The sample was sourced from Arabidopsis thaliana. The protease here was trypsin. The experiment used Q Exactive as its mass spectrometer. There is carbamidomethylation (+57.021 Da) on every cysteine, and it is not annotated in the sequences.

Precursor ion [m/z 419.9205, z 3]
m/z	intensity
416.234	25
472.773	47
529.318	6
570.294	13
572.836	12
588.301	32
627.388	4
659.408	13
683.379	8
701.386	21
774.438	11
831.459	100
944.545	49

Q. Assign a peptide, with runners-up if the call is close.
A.
1) ISIIGDSSKLPK | 99%

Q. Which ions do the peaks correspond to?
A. 416.234: y8^2 | 472.773: y9^2 | 529.318: y10^2 | 572.836: y11^2 | 659.408: y6 | 774.438: y7 | 831.459: y8 | 944.545: y9

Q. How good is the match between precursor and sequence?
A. The mass error is +4.5 ppm, as the calculated m/z is 419.9186.

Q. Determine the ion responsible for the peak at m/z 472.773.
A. The ion at m/z 472.773 is y9^2, corresponding to the last 9 residues (IGDSSKLPK), charge 2+.

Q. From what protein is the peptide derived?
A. Dehydrodolichyl diphosphate synthase 2 (At5g58770, Q56Y11), residues 167 to 178.

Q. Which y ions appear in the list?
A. y6, y7, y8, y9, y10 and y11.